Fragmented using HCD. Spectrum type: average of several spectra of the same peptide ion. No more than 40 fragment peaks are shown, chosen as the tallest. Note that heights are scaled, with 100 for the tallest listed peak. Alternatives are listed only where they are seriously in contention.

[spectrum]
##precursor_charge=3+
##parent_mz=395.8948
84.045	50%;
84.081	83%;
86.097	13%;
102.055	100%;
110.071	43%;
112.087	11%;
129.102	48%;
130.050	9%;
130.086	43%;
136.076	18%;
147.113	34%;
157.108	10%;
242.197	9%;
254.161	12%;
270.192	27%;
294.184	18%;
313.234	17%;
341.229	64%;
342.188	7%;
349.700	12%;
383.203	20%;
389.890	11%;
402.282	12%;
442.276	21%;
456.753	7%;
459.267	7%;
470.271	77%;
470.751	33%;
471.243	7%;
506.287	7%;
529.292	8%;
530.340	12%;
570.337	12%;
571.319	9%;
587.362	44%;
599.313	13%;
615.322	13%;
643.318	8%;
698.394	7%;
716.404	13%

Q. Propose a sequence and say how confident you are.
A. RIAEEGQRVK
Chance of being right: 0.99

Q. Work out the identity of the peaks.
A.
y1 147.113
y3 402.282
y4 530.340
y5 587.362
y5++ 294.184
y6 716.404
b2 270.192
b3 341.229
b4 470.271
b5 599.313
b8++ 470.751
y1-H2O 129.102
y1-NH3 130.086
y5-NH3 570.337
y6-H2O 698.394
y6-H2O++ 349.700
y9-H2O++ 506.287
a2 242.197
a3 313.234
a4 442.276
a5 571.319
p-H2O+++ 389.890
int GQR 342.188
imm E-H2O 84.045
imm K-NH3 84.081
imm L/I 86.097
imm E 102.055
imm R-NH3 112.087

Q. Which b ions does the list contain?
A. b2, b3, b4, b5 and b8.

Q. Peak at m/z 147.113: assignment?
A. What appears at m/z 147.113 is y1, namely the last residue (K), charge 1+.